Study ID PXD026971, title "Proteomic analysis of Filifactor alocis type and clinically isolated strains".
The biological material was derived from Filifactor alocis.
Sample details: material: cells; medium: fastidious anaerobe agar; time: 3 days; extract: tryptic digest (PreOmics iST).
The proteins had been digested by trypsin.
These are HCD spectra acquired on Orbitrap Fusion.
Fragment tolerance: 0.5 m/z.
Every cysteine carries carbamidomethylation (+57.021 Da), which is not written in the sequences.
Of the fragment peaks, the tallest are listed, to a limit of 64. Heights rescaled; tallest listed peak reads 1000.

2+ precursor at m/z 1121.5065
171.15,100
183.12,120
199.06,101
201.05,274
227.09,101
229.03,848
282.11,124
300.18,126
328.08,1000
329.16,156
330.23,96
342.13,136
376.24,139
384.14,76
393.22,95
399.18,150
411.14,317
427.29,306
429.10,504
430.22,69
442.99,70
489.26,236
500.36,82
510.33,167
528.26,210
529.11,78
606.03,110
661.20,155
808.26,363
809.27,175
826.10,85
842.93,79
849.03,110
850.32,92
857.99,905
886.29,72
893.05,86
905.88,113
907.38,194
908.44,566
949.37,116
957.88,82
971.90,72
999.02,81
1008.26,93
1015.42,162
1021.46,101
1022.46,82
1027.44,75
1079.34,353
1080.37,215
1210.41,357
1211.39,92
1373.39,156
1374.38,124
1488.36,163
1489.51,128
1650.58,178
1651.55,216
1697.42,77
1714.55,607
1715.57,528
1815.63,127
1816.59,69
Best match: VEVVTPEDYMGDVM[Oxidation]GDLNSR [very strong, 99%]
Molecular formula: C93H148N24O36S2
Precursor error: +2.5 ppm
Intensity explained: 65%
Bond coverage: 12 of 19
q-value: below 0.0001
Protein match: Elongation factor G (fusA, D6GR12)
Protein positions: 605-624
Stretches of unproven order: V1-E2, P6-D8, G11-D12, G15-D16, N18-R20
Interpreted peaks:
| m/z | ion |
|---|---|
| 376.24 | y3 |
| 489.26 | y4 |
| 661.20 | y6 |
| 808.26 | y7 |
| 907.38 | y8 |
| 1079.34 | y10 |
| 1210.41 | y11 |
| 1373.39 | y12 |
| 1714.55 | y15 |
| 857.99 | y15++ |
| 1815.63 | y16 |
| 908.44 | y16++ |
| 957.88 | y17++ |
| 229.03 | b2 |
| 328.08 | b3 |
| 427.29 | b4 |
| 528.26 | b5 |
| 510.33 | b5-H2O |
| 201.05 | a2 |
| 300.18 | a3 |
| 399.18 | a4 |
| 529.11 | b5 iso1 |
| 1080.37 | y10 iso1 |
| 1211.39 | y11 iso1 |
| 1374.38 | y12 iso1 |
| 1715.57 | y15 iso1 |
| 1816.59 | y16 iso1 |